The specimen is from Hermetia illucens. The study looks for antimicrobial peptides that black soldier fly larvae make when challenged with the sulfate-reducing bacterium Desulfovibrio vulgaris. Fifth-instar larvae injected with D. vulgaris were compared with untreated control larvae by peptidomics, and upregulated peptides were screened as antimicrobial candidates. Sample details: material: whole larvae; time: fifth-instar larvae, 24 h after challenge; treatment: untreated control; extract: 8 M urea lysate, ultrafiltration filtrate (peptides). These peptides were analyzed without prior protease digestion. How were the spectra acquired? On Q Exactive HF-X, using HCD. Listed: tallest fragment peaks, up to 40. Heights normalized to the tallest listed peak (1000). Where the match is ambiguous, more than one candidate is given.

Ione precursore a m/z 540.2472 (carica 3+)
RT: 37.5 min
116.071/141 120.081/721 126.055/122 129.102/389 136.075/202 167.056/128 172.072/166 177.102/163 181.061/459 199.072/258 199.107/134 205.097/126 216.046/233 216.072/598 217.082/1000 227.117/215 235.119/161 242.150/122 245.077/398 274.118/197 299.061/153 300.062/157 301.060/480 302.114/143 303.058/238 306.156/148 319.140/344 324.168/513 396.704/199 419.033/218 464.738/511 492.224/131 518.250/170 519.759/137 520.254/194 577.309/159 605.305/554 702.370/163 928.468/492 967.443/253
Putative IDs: {"DENGFQPEGAHLPHA": 0.90}
Elemental formula: C70H99N21O24
Calculated mass: 1617.7172 Da
Explained intensity: 49%
Backbone bonds with an ion: 5 of 14
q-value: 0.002
Annotated peaks: 217.082 (a2) | 120.081 (Imm-F) | 605.305 (int. PEGAHL) | 324.168 (y3) | 464.738 (y9++) | 928.468 (y9) | 245.077 (b2) | 319.140 (int. NGF) | 227.117 (y2) | 520.254 (y10-NH3++) | 702.370 (y7) | 306.156 (y3-H2O) | 519.759 (y10-H2O++) | 492.224 (int. PEGAH)